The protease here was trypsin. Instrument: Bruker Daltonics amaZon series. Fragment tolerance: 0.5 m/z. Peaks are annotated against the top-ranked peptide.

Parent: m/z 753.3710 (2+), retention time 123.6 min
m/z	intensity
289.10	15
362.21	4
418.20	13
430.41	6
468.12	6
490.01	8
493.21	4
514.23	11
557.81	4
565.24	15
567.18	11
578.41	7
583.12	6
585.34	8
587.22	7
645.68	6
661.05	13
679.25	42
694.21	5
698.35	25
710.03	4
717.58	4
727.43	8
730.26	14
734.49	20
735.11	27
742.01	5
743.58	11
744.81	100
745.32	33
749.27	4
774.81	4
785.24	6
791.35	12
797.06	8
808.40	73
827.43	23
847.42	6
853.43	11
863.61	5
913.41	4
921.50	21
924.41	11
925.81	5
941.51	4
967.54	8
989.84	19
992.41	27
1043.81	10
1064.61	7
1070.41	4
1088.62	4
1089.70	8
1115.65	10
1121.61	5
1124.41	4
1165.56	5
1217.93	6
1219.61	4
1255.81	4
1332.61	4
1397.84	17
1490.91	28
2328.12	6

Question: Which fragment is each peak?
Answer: 289.10 y2, 418.20 y3, 565.24 y4, 679.25 y5, 808.40 y6, 921.50 y7, 992.41 y8, 514.23 b5, 585.34 b6, 698.35 b7, 827.43 b8, 941.51 b9, 1088.62 b10, 791.35 y6-NH3, 567.18 b6-H2O, 924.41 b9-NH3, 1070.41 b10-H2O, 913.41 a9, 744.81 prec-H2O^2, 745.32 prec-NH3^2

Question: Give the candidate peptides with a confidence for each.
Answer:
  ELVTAAIENFENR: 0.99